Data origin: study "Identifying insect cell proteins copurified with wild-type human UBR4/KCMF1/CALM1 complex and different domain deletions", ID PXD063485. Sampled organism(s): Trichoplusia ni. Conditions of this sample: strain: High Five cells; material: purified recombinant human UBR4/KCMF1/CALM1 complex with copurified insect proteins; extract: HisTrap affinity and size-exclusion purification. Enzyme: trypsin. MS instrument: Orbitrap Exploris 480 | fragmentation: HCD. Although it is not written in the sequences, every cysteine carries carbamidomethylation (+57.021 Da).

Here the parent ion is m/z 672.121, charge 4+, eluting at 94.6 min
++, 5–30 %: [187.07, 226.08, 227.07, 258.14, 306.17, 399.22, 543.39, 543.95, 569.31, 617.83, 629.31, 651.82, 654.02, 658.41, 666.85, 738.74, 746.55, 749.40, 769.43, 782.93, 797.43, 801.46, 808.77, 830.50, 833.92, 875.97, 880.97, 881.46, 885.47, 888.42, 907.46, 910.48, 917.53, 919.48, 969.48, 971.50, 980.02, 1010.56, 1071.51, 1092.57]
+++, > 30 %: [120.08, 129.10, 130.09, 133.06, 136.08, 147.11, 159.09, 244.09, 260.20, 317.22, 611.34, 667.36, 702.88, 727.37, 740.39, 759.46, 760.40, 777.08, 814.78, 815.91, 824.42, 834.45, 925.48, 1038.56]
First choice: EGPPGTRVTIRGEFLGTSATDLIGLK - high
PTMs: none
Molecular formula: C118H197N33O38
Calculated mass: 2684.4497 Da
Intensity explained: 38%
Bonds covered: 13 of 25
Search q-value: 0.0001
Protein: Exocyst complex component 2 (LOC113492860, A0A7E5VDK1)
Position in protein: 14-39
Observed mass: 2684.455 Da
Fragment ions:
  120.08 immonium F
  129.10 y1-H2O
  130.09 y1-NH3
  147.11 y1
  187.07 b2
  260.20 y2
  317.22 y3
  543.39 y5
  611.34 b12 2+
  658.41 y6
  666.85 b13-H2O 2+
  740.39 b14-H2O 2+
  749.40 b14 2+
  759.46 y7
  797.43 b15-NH3 2+
  801.46 y23 3+
  830.50 y8
  834.45 b16 2+
  875.97 b17-H2O 2+
  917.53 y9
  919.48 b18-H2O 2+